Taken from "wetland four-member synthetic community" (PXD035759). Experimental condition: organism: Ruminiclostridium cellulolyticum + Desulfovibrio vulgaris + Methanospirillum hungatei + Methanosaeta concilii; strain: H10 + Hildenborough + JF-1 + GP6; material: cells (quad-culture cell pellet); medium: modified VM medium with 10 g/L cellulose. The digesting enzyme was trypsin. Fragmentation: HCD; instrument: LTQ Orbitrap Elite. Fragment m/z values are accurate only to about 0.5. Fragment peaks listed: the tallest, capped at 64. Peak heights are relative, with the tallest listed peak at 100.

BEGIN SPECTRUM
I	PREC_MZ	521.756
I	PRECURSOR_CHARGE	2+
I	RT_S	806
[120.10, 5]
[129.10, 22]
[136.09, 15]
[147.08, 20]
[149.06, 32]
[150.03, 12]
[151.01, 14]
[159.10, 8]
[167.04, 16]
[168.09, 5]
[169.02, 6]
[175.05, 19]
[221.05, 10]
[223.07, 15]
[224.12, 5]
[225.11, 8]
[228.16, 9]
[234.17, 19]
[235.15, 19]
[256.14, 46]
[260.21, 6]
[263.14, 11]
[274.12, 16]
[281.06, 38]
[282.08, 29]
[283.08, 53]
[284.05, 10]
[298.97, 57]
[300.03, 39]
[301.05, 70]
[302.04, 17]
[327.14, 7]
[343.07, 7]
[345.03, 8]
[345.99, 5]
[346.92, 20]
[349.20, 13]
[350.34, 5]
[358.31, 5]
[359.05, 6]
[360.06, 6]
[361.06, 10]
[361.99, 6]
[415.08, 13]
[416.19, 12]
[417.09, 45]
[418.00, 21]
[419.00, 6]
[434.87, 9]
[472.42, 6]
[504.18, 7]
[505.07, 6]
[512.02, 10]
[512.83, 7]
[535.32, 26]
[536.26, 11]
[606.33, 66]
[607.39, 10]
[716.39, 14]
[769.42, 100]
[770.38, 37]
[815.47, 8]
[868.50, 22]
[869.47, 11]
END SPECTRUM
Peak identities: 769.42 [y(7)], 606.33 [y(6)], 256.14 [b(3)-H2O], 770.38 [y(7) isotope], 535.32 [y(5)], 129.10 [y(1)-H2O], 868.50 [y(8)], 147.08 [a(2) or y(1)], 175.05 [b(2)], 234.17 [y(2)], 274.12 [b(3)], 136.09 [imm(Y)], 349.20 [y(3)], 869.47 [y(8) isotope], 536.26 [y(5) isotope], 607.39 [y(6) isotope], 434.87 [y(8)²⁺]
Best match: SSVYASVDSK, probability 99%
Modifications: none
Monoisotopic mass: 1041.4979 Da
Backbone bonds with an ion: 6 of 9
Protein: cellulase (Ccel_0429, B8I5Z5)
Location: 459-468
Protein's organism: Ruminiclostridium cellulolyticum
Termini: one end was not made by the enzyme
Stretches of unproven order: S6-V7, S9-K10